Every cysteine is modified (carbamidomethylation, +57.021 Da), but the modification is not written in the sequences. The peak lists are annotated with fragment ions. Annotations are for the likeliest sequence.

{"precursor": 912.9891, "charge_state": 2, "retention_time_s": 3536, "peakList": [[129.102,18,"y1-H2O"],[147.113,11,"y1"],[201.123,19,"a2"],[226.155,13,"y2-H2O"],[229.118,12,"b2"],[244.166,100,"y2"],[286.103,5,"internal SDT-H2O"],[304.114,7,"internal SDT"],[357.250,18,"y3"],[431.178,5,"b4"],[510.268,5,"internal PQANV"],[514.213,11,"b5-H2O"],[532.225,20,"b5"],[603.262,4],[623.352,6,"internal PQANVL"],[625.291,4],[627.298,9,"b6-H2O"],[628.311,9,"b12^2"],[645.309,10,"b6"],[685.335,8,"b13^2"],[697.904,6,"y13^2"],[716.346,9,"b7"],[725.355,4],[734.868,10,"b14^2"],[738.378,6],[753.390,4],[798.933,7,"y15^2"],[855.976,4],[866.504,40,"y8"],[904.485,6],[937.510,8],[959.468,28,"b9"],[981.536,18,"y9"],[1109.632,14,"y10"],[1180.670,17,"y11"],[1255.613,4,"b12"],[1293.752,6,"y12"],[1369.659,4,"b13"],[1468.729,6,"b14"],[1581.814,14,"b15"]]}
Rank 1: DISDTLAKDPQANVLPK
Conf.: very strong
Monoisotopic mass: 1823.9629 Da
Cleavages seen: 12 of 16
Order not fixed by the main ion series: D1-I2, S3-D4, P10-A12

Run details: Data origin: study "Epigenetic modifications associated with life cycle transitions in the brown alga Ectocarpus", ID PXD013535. Organism of origin: Ectocarpus siliculosus. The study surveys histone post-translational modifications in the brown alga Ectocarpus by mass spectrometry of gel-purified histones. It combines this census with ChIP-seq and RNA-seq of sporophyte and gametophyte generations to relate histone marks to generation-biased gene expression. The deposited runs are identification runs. Sample conditions: strain: Ec32; material: histones from isolated nuclei; extract: acid-extracted histones, SDS-PAGE gel band, protease digest. Digested with trypsin. Note that the data were acquired on Q Exactive HF-X with HCD fragmentation.